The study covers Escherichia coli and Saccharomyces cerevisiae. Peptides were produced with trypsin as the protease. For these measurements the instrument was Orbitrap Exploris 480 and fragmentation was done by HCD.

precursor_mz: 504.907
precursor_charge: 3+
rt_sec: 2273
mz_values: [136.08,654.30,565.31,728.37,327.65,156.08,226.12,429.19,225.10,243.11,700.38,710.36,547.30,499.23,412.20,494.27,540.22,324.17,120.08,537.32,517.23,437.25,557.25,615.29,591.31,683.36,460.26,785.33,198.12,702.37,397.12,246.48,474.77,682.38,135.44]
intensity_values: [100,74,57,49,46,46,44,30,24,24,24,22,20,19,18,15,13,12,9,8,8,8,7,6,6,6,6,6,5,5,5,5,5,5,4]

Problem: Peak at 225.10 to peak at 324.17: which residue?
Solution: Between the peaks lies a gap of 99.07, matching valine (V), for which the residue mass is 99.07.

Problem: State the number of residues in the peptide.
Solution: It has 13 residues.

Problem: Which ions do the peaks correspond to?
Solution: {"imm Y": 136.08, "y1": 156.08, "internal PQ-CO": 198.12, "b2": 225.10, "internal PQ": 226.12, "y2": 243.11, "b3": 324.17, "y5(2+)": 327.65, "internal PQW": 412.20, "y3": 429.19, "b4": 437.25, "b5": 494.27, "parent-NH3(3+)": 499.23, "a6": 537.32, "y4-NH3": 540.22, "b6-H2O": 547.30, "y4": 557.25, "b6": 565.31, "y5": 654.30, "a7": 700.38, "b7-H2O": 710.36, "b7": 728.37, "y6": 785.33}

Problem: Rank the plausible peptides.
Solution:
1. HSVLGAYMPQWSH, near certain, 99%

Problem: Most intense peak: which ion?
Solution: You are looking at imm Y at m/z 136.08, which corresponds to the immonium ion of tyrosine.

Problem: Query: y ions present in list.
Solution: y1, y2, y3, y4, y5 and y6.

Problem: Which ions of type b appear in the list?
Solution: b2, b3, b4, b5, b6 and b7.

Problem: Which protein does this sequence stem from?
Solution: Bifunctional uridylyltransferase/uridylyl-removing enzyme (glnD, Q8X8Y6, Escherichia coli), residues 441 to 453.